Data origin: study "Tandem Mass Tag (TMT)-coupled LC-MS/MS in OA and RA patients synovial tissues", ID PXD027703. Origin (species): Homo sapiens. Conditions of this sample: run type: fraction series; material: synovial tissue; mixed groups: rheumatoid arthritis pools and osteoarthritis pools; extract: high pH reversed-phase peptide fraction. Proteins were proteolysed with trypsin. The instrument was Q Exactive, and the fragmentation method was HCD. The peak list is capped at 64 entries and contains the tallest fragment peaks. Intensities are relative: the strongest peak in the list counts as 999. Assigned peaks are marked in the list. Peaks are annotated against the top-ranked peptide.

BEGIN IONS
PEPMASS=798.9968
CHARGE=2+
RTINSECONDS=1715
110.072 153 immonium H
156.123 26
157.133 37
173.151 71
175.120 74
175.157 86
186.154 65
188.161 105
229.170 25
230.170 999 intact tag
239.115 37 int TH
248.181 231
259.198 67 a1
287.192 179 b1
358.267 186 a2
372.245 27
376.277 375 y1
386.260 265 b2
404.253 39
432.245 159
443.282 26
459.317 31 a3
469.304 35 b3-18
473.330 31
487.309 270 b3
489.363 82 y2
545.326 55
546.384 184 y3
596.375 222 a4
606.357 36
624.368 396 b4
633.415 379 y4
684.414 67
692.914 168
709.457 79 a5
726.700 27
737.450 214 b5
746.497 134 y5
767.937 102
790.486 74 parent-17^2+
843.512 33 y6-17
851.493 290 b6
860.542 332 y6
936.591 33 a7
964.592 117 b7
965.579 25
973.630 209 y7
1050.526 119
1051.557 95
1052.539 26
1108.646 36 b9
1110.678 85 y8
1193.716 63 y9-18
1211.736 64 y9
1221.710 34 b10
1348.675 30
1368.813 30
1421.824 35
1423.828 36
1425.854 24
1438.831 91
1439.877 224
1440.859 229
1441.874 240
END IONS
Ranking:
- (+229.16)-GVTHLNISGLK(+229.16) | 99%
Bonds covered: 10 of 10
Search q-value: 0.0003
From protein: Prolow-density lipoprotein receptor-related protein 1 (LRP1, Q07954)
Location: 3948-3958
Species: Homo sapiens
Residues whose order the peaks leave open: none